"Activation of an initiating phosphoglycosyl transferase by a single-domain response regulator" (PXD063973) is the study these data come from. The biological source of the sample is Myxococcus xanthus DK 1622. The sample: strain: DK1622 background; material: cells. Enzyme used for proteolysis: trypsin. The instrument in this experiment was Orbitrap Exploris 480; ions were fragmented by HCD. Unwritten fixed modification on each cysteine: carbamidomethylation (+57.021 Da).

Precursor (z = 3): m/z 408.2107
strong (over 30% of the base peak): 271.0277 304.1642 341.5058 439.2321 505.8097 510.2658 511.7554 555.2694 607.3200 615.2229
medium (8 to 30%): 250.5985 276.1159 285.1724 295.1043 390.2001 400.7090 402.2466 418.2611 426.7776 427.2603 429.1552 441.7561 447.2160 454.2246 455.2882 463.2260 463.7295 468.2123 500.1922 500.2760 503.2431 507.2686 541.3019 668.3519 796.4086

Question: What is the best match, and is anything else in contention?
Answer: LSPEQEHNLR, probability 99%

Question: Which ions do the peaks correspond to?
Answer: 341.51 is y8+++ | 390.20 is y6-NH3++ | 402.25 is y3 | 454.22 is y7-H2O++ | 463.23 is y7++ | 463.73 is y7++ isotope | 468.21 is b8++ | 503.24 is y8-NH3++ | 511.76 is y8++ | 555.27 is b5 | 668.35 is y5 | 796.41 is y6